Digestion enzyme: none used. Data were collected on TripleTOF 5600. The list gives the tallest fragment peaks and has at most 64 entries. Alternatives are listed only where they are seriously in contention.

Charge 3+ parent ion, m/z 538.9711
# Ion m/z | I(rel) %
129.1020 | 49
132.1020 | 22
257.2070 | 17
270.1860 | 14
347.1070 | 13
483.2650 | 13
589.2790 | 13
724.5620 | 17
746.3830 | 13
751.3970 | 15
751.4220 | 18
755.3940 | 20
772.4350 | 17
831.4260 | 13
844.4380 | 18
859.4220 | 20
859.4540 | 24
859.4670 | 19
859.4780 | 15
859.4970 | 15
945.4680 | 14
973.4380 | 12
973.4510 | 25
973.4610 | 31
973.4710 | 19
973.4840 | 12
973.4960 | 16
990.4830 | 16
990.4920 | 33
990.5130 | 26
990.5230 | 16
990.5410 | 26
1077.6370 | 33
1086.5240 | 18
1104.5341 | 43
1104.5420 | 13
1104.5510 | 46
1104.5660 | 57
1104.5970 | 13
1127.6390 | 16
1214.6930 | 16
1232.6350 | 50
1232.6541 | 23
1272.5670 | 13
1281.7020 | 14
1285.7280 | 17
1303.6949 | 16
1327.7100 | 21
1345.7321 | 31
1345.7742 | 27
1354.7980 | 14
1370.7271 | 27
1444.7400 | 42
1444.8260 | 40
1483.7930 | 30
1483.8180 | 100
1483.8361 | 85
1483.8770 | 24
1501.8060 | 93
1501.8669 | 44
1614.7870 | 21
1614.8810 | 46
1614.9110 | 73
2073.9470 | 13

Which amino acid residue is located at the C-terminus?
Leucine or isoleucine, L/I.

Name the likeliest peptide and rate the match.
IGVLKNMSQRIGGEL, 0.99

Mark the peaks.
132.1020 = y1; 772.4350 = y7; 859.4670 = y8; 990.5130 = y9; 1104.5510 = y10; 1232.6350 = y11; 1345.7321 = y12; 1444.8260 = y13; 1501.8060 = y14; 751.4220 = y14(2+); 270.1860 = b3; 1127.6390 = b10; 1354.7980 = b13; 1483.7930 = b14; 755.3940 = y7-NH3; 973.4710 = y9-NH3; 1086.5240 = y10-H2O; 1327.7100 = y12-H2O; 1614.9110 = parent

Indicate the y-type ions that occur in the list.
y1, y7, y8, y9, y10, y11, y12, y13 and y14.